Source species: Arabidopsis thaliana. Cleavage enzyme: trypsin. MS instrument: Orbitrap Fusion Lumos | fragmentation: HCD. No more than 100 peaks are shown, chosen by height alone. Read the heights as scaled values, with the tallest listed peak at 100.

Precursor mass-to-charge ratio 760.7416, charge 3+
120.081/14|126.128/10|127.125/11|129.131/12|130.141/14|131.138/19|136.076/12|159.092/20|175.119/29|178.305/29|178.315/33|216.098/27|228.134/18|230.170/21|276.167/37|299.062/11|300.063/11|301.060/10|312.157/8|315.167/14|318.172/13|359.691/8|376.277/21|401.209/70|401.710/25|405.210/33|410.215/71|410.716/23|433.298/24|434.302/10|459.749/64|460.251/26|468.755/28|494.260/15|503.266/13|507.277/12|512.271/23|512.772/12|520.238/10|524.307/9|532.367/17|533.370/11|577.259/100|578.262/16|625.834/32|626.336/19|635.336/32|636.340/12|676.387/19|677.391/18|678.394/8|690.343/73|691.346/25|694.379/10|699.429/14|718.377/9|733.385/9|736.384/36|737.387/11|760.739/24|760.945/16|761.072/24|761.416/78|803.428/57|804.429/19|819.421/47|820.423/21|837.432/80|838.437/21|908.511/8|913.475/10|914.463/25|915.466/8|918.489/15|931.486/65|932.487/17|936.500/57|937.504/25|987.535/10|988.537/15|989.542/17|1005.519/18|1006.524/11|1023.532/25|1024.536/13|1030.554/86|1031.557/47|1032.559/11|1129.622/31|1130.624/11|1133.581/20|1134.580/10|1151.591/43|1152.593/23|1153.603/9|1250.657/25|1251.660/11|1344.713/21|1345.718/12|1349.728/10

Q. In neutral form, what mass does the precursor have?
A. The neutral mass is 2279.203 Da, from (m/z − 1.00728) × 3.

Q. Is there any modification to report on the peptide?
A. Yes, the peptide bears a TMT 6/10/11-plex tag on the N-terminus.

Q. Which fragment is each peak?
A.
  175.119 y1
  276.167 y2
  405.210 y3
  520.238 y4
  577.259 y5
  690.343 y6
  803.428 y7
  931.486 y8
  1030.554 y9
  1129.622 y10
  1344.713 y12
  507.277 b2
  635.336 b3
  736.384 b4
  837.432 b5
  936.500 b6
  1023.532 b7
  1151.591 b8
  1250.657 b9
  1349.728 b10
  913.475 y8-H2O
  914.463 y8-NH3
  718.377 b4-H2O
  819.421 b5-H2O
  918.489 b6-H2O
  1005.519 b7-H2O
  1133.581 b8-H2O
  908.511 a6
  760.739 precursor 3+
  216.098 internal-SQ
  228.134 internal-QV
  315.167 internal-VSQ
  136.076 immonium Y
  230.170 cleaved tag
  126.128 reporter
  127.125 reporter
  129.131 reporter
  130.141 reporter
  131.138 reporter
  578.262 y5 M+1
  636.340 b3 M+1
  691.346 y6 M+1
  737.387 b4 M+1
  761.072 precursor 3+ M+1
  804.429 y7 M+1
  820.423 b5-H2O M+1
  838.437 b5 M+1
  915.466 y8-NH3 M+1
  932.487 y8 M+1
  937.504 b6 M+1
  1006.524 b7-H2O M+1
  1024.536 b7 M+1
  1031.557 y9 M+1
  1032.559 y9 M+2
  1130.624 y10 M+1
  1134.580 b8-H2O M+1
  1152.593 b8 M+1
  1153.603 b8 M+2
  1251.660 b9 M+1
  1345.718 y12 M+1

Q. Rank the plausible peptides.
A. [TMT6plex]-NYQTTVSQVVQLLGDETR
Certainty: secure

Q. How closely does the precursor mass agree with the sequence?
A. The m/z calculates to 760.7393, so the error is +3.0 ppm.

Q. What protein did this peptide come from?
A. GDSL esterase/lipase At1g29670 (At1g29670, Q9C7N4), residues 135 to 152; number of other genes with the same peptide: 2.

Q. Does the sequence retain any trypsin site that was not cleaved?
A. No.